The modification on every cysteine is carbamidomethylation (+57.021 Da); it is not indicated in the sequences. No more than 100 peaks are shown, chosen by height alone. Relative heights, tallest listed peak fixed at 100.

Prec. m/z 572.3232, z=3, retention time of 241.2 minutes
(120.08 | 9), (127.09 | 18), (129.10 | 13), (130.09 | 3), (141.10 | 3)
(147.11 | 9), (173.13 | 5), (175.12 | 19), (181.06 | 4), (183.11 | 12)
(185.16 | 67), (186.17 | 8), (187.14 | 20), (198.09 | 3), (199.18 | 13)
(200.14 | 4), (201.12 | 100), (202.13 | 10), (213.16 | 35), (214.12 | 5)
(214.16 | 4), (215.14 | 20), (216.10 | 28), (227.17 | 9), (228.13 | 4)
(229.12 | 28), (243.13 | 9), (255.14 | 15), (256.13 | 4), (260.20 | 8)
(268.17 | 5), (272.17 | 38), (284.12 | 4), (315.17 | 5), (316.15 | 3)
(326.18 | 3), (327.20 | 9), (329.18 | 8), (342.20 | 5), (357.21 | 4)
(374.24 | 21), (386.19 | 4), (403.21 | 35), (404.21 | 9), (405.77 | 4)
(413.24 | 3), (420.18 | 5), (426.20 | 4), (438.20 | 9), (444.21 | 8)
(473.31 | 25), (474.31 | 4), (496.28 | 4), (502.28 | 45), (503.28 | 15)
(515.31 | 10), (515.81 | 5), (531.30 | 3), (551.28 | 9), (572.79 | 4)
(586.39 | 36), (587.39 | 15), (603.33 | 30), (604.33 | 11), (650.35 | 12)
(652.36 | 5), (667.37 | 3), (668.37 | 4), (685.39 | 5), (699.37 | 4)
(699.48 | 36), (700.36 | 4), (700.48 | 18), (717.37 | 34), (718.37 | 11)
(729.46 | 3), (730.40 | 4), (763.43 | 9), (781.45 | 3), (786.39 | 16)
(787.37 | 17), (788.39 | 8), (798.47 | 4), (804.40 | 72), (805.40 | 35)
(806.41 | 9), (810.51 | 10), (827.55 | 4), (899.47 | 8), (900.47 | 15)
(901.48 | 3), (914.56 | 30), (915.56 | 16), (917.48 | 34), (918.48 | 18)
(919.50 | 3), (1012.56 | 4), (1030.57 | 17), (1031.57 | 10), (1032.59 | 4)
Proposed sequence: VLEATK(+43.01)LLSNTVMPR [95%]
Formula: C74H131N21O23S
Calculated mass: 1713.9447 Da
Precursor mass error: +1.8 ppm
Bonds covered: 12 of 14
Protein match: Catenin alpha-1 (CTNNA1, P35221)
Taxon: Homo sapiens
Order not shown by the fragments: V1-L2, T5-K6
Peak labels: int LS-CO 173.13, y1 175.12, int LS-H2O 183.11, a2 185.16, a2 isotope 186.17, int NT-H2O 198.09, int LL-CO 199.18, int LS 201.12, int LS isotope 202.13, b2 213.16, b2 isotope 214.16, int NT 216.10, int LL 227.17, y4-NH3++ 243.13, y2-NH3 255.14, y2 272.17, int LSN 315.17, b3 342.20, y3-NH3 386.19, y3 403.21, y3 isotope 404.21, b4 413.24, b5-H2O 496.28, y4 502.28, y4 isotope 503.28, y5 603.33, y5 isotope 604.33, b6-H2O 667.37, b6 685.39, y6 717.37, y6 isotope 718.37, b7-NH3 781.45, y7-H2O 786.39, y7-NH3 787.37, b7 798.47, y7 804.40, y7 isotope 805.40, y7 2nd isotope 806.41, y8-H2O 899.47, y8 917.48, y8 isotope 918.48, y9-H2O 1012.56, y9 1030.57, y9 isotope 1031.57

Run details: The sample analysed here came from Homo sapiens. The protease used was trypsin. The data were collected using HCD fragmentation.